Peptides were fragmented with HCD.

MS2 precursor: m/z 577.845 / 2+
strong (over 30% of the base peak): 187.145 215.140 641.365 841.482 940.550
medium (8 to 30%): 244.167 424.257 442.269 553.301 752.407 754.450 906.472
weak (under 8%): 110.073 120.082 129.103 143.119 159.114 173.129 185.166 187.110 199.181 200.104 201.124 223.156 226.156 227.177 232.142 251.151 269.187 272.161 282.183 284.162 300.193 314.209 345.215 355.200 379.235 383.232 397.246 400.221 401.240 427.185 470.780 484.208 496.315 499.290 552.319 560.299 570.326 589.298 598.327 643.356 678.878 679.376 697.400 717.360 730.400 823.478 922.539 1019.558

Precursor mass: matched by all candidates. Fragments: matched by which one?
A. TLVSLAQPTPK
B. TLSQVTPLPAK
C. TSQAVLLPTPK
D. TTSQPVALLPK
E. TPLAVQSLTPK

Option A. Ion matches (b and y): 12 for A, 3 for B, 3 for C, 1 for D and 4 for E.

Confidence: very high
Annotation: y2 244.167, y3 345.215, y4 442.269, y5 570.326, y6 641.365, y7 754.450, y8 841.482, y9 940.550, y9++ 470.780, b2 215.140, b3 314.209, b4 401.240, y1-H2O 129.103, y2-H2O 226.156, y4-H2O 424.257, y5-H2O 552.319, y5-NH3 553.301, y8-H2O 823.478, y9-H2O 922.539, b4-H2O 383.232, b5-H2O 496.315, a2 187.145, VS-CO internal 159.114, SL-CO internal 173.129, VS internal 187.110, AQ internal 200.104, SL internal 201.124, SLA internal 272.161, LVS-H2O internal 282.183, LVS internal 300.193, SLAQ internal 400.221